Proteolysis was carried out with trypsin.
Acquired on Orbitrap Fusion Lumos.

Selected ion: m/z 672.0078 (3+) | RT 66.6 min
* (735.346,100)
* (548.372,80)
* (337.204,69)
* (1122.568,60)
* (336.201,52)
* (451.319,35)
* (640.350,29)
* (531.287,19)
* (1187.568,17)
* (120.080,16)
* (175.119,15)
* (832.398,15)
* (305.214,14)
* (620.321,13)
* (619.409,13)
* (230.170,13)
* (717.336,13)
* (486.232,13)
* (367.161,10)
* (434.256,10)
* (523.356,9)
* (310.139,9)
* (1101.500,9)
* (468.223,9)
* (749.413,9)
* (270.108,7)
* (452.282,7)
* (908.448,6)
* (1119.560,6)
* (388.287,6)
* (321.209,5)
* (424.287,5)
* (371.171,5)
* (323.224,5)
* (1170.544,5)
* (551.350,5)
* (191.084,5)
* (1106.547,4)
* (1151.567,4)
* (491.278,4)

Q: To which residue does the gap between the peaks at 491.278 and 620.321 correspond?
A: Difference 129.043, in line with glutamate (E) (residue mass 129.043).

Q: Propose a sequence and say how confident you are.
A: {"(+304.21)-EGEDPPDGFM(+15.99)APK(+304.21)": "99%"}

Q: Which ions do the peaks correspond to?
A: 735.35 b4; 548.37 y2; 451.32 y1; 120.08 Imm-F; 832.40 b5; 305.21 whole tag; 620.32 b3; 619.41 y3; 717.34 b4-H2O; 367.16 internal PPDG; 434.26 b1; 310.14 internal DPP; 1101.50 b8; 749.41 y4-NH3; 270.11 internal PDG; 491.28 b2

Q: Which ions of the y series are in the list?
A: y1, y2 and y3.

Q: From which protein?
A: Bifunctional 3'-phosphoadenosine 5'-phosphosulfate synthase 2 (Papss2, O88428), residues 593 to 605 (shared; other genes: 1).

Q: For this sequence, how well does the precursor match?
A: A theoretical m/z of 672.0076 puts the error at +0.3 ppm.